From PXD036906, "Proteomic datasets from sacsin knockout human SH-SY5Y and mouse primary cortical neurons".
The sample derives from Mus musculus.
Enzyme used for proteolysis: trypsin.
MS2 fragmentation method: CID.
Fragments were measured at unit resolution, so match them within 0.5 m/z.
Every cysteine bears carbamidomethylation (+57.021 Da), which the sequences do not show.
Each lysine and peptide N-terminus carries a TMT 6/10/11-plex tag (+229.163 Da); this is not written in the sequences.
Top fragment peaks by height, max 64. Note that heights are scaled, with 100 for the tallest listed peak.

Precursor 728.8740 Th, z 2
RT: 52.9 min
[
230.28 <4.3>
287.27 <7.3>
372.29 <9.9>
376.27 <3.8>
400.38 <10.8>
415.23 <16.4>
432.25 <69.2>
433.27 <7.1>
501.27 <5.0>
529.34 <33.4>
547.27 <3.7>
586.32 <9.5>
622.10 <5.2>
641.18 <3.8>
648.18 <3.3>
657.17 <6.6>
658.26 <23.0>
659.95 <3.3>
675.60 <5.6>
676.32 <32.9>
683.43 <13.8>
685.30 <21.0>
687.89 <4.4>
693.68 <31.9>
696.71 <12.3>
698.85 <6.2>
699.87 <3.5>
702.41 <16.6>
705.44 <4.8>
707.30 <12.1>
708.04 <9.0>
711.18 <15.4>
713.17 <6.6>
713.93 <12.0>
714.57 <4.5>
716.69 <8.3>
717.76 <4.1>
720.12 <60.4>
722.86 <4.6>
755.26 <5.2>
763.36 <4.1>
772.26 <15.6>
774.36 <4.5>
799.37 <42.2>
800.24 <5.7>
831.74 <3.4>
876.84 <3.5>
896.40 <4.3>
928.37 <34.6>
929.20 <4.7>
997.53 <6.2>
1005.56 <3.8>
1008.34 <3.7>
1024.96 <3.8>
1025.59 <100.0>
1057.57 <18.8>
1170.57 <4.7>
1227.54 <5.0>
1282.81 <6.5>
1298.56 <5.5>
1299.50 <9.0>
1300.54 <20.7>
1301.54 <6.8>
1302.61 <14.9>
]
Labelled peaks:
432.25 → y3
658.26 → y5
772.26 → y6
928.37 → y8
1057.57 → y9
1170.57 → y10
287.27 → b1
400.38 → b2
529.34 → b3
586.32 → b4
685.30 → b5
799.37 → b6
896.40 → b7
1025.59 → b8
1282.81 → b10
415.23 → y3-NH3
641.18 → y5-NH3
755.26 → y6-NH3
372.29 → a2
501.27 → a3
997.53 → a8
720.12 → prec-H2O++
433.27 → y3 isotope
800.24 → b6 isotope
929.20 → y8 isotope
Best candidate: GIEGVNPEPCR
Confidence: almost certain
Close rivals: none
Chemical formula: C58[13C]4H102N17[15N]O20S | Calculated mass: 1455.7343 Da | Precursor error: -0.6 ppm | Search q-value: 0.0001 | Taxon: Mus musculus | Precursor neutral mass: 1455.733 Da